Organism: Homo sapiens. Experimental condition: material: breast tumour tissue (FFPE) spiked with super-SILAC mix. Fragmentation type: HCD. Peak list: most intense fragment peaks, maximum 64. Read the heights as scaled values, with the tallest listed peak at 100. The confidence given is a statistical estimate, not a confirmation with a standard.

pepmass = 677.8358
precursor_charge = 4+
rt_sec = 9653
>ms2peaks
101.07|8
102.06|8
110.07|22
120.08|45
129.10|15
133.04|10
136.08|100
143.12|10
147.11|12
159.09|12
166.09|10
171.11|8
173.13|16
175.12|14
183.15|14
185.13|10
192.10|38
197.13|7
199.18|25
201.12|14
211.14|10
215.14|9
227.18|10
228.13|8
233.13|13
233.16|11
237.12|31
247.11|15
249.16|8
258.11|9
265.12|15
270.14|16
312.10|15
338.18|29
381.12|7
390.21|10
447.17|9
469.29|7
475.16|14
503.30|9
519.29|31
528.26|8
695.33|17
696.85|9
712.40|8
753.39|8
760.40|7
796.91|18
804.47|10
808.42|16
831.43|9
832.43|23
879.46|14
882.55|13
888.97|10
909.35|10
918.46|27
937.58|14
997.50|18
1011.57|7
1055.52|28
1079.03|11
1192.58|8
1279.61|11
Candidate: YTSSLYGC(cam)LASLLSHHSAQELAGSR - 99%
Mods: carbamidomethylation on C8
Error: +4.3 ppm
Cleavages seen: 17 of 24
Organism: Homo sapiens
Observed mass: 2707.314 Da
Peak labels: 101.07: Q immonium | 102.06: E immonium | 110.07: H immonium | 133.04: C(cam) immonium | 136.08: Y immonium | 173.13: int. SL-CO | 175.12: y1 | 185.13: int. LA | 199.18: int. LL-CO | 201.12: int. SL | 227.18: int. LL | 237.12: a2 | 247.11: b2-H2O | 258.11: int. QE | 265.12: b2 | 338.18: int. LSH | 381.12: int. YGC(cam) | 390.21: y4 | 503.30: y5 | 528.26: y10^2+ | 696.85: y13^2+ | 753.39: y14^2+ | 760.40: y7 | 796.91: y15^2+ | 831.43: y8 | 832.43: y16^2+ | 888.97: y17^2+ | 918.46: y9 | 997.50: y19^2+ | 1055.52: y10 | 1079.03: y20^2+ | 1192.58: y11 | 1279.61: y12